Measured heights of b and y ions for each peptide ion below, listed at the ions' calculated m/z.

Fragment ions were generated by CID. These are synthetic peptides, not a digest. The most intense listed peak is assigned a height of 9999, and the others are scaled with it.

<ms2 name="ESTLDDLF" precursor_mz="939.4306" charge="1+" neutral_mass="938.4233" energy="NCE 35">
<x>431.21 509.22 546.24 622.31 661.27 723.36 774.35</x>
<intensity>200 100 900 600 1800 900 9999</intensity>
<ann>"b4" "y4" "b5" "y5" "b6" "y6" "b7"</ann>
</ms2>

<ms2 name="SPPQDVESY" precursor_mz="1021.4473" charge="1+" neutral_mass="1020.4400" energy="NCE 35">
<x>410.20 525.23 612.25 624.30 740.31 753.34 837.36 840.37 934.42</x>
<intensity>900 2199 200 7299 200 7997 9999 5297 2099</intensity>
<ann>"b4" "b5" "y5" "b6" "y6" "b7" "y7" "b8" "y8"</ann>
</ms2>

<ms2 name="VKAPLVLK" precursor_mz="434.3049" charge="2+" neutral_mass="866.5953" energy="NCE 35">
<x>147.11 228.17 260.20 299.21 320.72 361.25 384.77 396.26 569.40 608.41 640.44 721.50 768.53</x>
<intensity>100 2300 200 600 100 200 3200 200 2199 200 9999 400 200</intensity>
<ann>"y1" "b2" "y2" "b3" "y6++" "b7++" "y7++" "b4" "y5" "b6" "y6" "b7" "y7"</ann>
</ms2>

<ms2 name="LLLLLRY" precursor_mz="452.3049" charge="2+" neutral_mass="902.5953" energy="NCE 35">
<x>182.08 227.18 338.18 339.22 340.26 361.77 395.76 564.35 566.43 677.43 722.53 790.52</x>
<intensity>1300 4399 800 1500 3200 2900 200 3100 500 9999 2199 300</intensity>
<ann>"y1" "b2" "y2" "y5++" "b3" "b6++" "y6++" "y4" "b5" "y5" "b6" "y6"</ann>
</ms2>